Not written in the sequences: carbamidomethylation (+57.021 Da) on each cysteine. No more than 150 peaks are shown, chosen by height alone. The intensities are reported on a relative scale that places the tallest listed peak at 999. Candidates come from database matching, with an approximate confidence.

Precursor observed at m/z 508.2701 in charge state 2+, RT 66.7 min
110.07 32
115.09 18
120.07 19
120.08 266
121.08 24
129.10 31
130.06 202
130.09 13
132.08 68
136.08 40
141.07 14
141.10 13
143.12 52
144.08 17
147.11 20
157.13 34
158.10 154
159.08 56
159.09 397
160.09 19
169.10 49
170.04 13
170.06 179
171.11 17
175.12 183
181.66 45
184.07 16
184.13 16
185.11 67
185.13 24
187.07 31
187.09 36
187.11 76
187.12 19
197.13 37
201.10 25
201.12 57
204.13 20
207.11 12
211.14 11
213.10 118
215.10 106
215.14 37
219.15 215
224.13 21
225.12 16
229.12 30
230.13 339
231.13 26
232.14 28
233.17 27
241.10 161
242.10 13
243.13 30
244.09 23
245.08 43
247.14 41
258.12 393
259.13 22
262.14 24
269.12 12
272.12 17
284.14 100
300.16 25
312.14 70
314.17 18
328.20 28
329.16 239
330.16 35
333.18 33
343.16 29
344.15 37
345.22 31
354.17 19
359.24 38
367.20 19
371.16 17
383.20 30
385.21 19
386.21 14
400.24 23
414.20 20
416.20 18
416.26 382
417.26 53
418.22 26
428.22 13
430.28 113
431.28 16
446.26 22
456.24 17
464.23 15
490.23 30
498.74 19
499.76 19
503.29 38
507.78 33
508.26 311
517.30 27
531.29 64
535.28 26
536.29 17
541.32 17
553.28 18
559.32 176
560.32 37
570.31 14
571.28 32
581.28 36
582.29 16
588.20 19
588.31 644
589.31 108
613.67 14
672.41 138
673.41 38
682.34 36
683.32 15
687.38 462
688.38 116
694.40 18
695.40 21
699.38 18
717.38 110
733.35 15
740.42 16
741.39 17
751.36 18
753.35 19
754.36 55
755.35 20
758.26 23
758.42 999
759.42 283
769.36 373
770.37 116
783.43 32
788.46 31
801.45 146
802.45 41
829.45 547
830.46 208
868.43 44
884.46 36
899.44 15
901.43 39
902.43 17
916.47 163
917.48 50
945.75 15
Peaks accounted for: y8 (758.42), y6 (588.31), y9 (829.45), y7 (687.38), W immonium (159.09), b2 (258.12), y4 (416.26), a2 (230.13), y8 iso1 (759.42), b3 (329.16), y9 iso1 (830.46), y1 (175.12), y7 iso1 (688.38), y6 iso1 (589.31), y5 (531.29), DA-28 internal (159.08), y4 iso1 (417.26), AV-28 internal (143.12), b3 iso1 (330.16), AL-28 internal (157.13), y6-17 (571.28), y3 (345.22), DA internal (187.07), AVGD internal (343.16), y3-17 (328.20), y2 (232.14), a2 iso1 (231.13), DAL internal (300.16), AL internal (185.13), GDA internal (244.09), b2 iso1 (259.13), W immonium iso1 (160.09), precursor-17^2+ (499.76), y8-17 (741.39), VGD internal (272.12), AV internal (171.11)
What it could be:
- WAAVGDALGR	0.99
Modified residues: none | Formula: C45H70N14O13 | Mass error: +1.0 ppm | Matched intensity: 51% | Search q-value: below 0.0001 | From protein: Arginine--tRNA ligase (argS, P9WFW5) | Residues: 143-152 | Protein's organism: Mycobacterium tuberculosis | Neutral mass: 1014.526 Da

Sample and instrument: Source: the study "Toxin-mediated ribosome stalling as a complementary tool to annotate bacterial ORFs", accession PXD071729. Source organism: Mycobacterium tuberculosis H37Rv. Digested with trypsin. Tandem mass spectra were obtained on Orbitrap Eclipse.